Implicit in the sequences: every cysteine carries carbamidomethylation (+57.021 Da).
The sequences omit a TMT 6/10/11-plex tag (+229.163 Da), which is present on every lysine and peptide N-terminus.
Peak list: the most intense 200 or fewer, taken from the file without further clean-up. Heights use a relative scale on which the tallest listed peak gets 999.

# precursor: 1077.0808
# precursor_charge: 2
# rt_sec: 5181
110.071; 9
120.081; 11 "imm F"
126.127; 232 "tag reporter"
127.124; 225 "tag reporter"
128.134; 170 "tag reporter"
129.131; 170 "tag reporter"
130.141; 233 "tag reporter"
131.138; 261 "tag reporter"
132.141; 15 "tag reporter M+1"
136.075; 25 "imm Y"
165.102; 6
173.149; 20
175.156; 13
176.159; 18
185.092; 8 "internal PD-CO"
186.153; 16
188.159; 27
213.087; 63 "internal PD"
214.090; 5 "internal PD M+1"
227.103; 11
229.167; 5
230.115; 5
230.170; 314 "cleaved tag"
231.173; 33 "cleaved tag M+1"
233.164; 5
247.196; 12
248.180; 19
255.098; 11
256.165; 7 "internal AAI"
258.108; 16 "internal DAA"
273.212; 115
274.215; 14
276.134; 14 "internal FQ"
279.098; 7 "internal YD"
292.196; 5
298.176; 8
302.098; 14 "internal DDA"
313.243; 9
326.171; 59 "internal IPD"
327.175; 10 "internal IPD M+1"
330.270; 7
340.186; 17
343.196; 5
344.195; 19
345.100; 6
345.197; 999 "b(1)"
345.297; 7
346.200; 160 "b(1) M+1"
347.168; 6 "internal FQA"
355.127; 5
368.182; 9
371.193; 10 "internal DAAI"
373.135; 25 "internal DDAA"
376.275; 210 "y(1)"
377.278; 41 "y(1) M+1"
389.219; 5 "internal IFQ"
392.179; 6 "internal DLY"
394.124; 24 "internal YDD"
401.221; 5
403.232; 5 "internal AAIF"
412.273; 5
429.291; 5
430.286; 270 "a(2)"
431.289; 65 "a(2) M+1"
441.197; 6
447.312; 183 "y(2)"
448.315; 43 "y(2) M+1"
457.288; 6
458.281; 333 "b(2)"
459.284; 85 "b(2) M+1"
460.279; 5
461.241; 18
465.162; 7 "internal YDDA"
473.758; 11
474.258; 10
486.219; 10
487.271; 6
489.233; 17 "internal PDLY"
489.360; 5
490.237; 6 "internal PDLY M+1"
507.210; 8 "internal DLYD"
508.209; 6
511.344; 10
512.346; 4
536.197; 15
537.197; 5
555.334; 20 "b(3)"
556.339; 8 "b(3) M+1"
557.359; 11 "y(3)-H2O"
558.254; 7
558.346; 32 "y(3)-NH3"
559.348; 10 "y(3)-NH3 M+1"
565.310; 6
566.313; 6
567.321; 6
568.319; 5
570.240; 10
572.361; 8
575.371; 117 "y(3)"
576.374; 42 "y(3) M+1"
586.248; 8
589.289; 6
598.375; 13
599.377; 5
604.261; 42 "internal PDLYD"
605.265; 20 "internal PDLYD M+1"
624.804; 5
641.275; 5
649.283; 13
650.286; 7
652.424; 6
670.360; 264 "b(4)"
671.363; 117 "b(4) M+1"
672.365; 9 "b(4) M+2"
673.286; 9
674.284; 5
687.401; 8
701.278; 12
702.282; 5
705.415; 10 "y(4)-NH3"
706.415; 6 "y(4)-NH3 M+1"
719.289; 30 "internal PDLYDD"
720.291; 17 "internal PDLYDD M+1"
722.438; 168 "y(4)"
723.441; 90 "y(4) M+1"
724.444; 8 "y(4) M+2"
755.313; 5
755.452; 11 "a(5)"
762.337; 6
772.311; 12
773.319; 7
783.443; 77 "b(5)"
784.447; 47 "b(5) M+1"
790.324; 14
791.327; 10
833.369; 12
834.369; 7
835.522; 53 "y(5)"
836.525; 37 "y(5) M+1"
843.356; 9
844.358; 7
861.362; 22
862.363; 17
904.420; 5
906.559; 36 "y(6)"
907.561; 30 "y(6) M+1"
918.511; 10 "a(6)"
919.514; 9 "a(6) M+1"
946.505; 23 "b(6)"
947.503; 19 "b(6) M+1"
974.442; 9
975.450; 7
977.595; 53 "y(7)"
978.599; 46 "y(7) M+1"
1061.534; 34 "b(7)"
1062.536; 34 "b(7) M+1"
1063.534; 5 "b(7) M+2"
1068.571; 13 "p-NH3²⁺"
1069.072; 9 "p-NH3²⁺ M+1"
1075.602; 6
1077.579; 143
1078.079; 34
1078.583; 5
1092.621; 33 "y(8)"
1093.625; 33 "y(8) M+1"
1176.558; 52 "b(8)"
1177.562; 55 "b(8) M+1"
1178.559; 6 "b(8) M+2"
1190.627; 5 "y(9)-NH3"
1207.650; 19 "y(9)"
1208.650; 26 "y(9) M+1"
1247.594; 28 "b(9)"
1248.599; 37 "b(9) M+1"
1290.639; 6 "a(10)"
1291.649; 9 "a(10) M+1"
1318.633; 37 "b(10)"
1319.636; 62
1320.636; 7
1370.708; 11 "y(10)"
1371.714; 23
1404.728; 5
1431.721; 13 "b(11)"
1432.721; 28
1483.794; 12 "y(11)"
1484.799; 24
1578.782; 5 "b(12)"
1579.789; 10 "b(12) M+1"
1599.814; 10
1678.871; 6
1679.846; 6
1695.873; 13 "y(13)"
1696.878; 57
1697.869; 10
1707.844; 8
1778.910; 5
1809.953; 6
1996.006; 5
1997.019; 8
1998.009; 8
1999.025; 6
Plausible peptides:
#1 DIPDLYDDAAIFQAK, 99%
Modified residues: only the fixed ones
Formula: C93[13C]8H155N19[15N]2O30
Error: +0.6 ppm
Share of listed intensity explained: 83%
Bonds covered: 14 of 14
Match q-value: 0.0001
Precursor neutral mass: 2152.147 Da

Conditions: The study covers Homo sapiens and Mus musculus. The proteins were cleaved with trypsin. The spectra were recorded with HCD fragmentation.